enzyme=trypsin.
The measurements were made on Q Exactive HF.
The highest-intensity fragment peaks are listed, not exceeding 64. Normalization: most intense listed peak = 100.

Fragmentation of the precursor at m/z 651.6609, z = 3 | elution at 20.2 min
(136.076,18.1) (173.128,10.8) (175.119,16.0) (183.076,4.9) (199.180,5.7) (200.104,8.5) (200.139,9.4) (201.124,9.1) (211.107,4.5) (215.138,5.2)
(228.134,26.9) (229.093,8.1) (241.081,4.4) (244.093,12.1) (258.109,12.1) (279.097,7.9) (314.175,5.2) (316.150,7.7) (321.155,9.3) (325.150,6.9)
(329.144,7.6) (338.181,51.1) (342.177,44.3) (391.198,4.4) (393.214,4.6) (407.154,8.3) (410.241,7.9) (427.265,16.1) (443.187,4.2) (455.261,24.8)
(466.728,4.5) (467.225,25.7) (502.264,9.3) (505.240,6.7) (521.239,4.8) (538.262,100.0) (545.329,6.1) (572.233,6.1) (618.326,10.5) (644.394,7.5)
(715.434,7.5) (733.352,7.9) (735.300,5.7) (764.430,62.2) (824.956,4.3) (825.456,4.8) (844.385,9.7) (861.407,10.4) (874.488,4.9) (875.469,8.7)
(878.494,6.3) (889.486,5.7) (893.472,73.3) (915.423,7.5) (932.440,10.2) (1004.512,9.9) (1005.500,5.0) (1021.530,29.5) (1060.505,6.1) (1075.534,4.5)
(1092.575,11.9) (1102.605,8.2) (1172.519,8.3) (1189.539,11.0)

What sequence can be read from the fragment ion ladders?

The precursor appears at m/z 651.6609 with charge 3+; its neutral mass is 1951.961 Da.

Reading from the C-terminal end, the y series starts at water plus a proton (19.018):
y1 175.119: +156.101 = R
y2 338.181: +163.062 = Y
y3 467.225: +129.044 = E
y4 538.262: +71.037 = A
y6 764.430: +226.168 = possibly L/I + L/I
y7 893.472: +129.042 = E
y8 1021.530: +128.058 = Q
Going from the last y ion to the whole peptide (MH+): 931.44 = an open gap

Series: b; read from: N-terminus; start: a proton (1.007):
b2 228.134: +227.127 = a mass that would fit A + R, or L/I + N, or Q + V
b3 342.177: +114.043 = N
b4 455.261: +113.084 = L/I
b(n) 932.440: +477.179 = an open gap
b(n) 1060.505: +128.065 = Q
b(n) 1189.539: +129.034 = E

Reading, N- to C-terminus: (227.127 Da)NL(477.179 Da)QE(226.168 Da)AEYR (unresolved stretches are given as masses). Read L as L or I.

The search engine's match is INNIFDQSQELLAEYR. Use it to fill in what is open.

Gap 227.127 -> IN (227.127)
Gap 477.179 -> FDQS (477.186)
Gap 226.168 -> LL (226.168)
Its calculated mass is 1951.964 Da, and the precursor gives 1951.961.

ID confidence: 0.99
Peak annotations: 175.119 y1, 338.181 y2, 467.225 y3, 538.262 y4, 764.430 y6, 893.472 y7, 1021.530 y8, 228.134 b2, 342.177 b3, 455.261 b4, 932.440 b8, 1060.505 b9, 1189.539 b10, 321.155 y2-NH3, 521.239 y4-NH3, 875.469 y7-H2O, 1004.512 y8-NH3, 502.264 y8-H2O(2+), 211.107 b2-NH3, 325.150 b3-NH3, 915.423 b8-NH3, 1172.519 b10-NH3, 200.139 a2, 427.265 a4, 229.093 int(NN), 244.093 int(DQ), 258.109 int(QE), 136.076 imm(Y)